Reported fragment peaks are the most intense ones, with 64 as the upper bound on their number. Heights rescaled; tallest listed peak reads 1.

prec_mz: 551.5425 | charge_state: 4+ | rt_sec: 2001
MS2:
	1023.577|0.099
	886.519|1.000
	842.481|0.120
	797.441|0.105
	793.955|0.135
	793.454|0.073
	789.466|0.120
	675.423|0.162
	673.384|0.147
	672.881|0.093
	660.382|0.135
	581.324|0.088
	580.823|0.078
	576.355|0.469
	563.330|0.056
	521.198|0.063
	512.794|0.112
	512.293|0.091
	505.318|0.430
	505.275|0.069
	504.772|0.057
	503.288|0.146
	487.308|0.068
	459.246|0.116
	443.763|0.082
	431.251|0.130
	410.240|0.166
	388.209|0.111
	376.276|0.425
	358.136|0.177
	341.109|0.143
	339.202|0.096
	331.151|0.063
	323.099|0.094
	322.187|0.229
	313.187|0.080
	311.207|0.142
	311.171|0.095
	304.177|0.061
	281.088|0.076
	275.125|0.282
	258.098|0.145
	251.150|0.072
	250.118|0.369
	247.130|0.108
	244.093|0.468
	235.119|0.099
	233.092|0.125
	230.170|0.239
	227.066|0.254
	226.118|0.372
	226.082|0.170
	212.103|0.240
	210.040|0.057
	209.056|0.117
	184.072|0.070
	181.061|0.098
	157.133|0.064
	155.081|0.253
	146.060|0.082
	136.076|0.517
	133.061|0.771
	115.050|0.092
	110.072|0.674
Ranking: {"DQNYPGAIAIHHPNVAEK[+229.1629]": 0.99}
Modifications: a TMT 6/10/11-plex tag on K18 | Molecular formula: C95[13C]4H152N27[15N]O29 | Calculated mass: 2202.1385 Da | Mass error: +1.1 ppm | Share of listed intensity explained: 74% | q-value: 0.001 | From protein: Protease 1 (P15636) | Species: Achromobacter lyticus | Precursor neutral mass: 2202.141 Da | Residues the ladder does not order: D1-Q2, G6-I8, A9-I10
Peak labels: 110.072 -> H immonium, 136.076 -> Y immonium, 155.081 -> int PG, 212.103 -> int PN, 226.082 -> b2-H2O, 226.118 -> int PGA, 227.066 -> b2-NH3, 230.170 -> intact tag, 235.119 -> int HP, 244.093 -> b2, 247.130 -> int HH-CO, 251.150 -> int IH, 275.125 -> int HH, 311.171 -> int PNV, 313.187 -> int GAIA, 322.187 -> int AIH, 339.202 -> int PGAI, 341.109 -> b3-NH3, 358.136 -> b3, 376.276 -> y1, 388.209 -> int IHH, 410.240 -> int PGAIA, 443.763 -> y6^2, 459.246 -> int AIHH, 487.308 -> y2-H2O, 503.288 -> y7-H2O^2, 505.318 -> y2, 512.293 -> y7^2, 512.794 -> y7^2 iso1, 521.198 -> b4, 576.355 -> y3, 580.823 -> y8^2, 581.324 -> y8^2 iso1, 672.881 -> y10^2, 673.384 -> y10^2 iso1, 675.423 -> y4, 789.466 -> y5, 793.454 -> y13^2, 793.955 -> y13^2 iso1, 886.519 -> y6, 1023.577 -> y7

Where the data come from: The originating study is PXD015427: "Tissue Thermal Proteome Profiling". Sample origin: Rattus norvegicus. The digestion used trypsin. Precursors were fragmented using HCD; instrument: Q Exactive.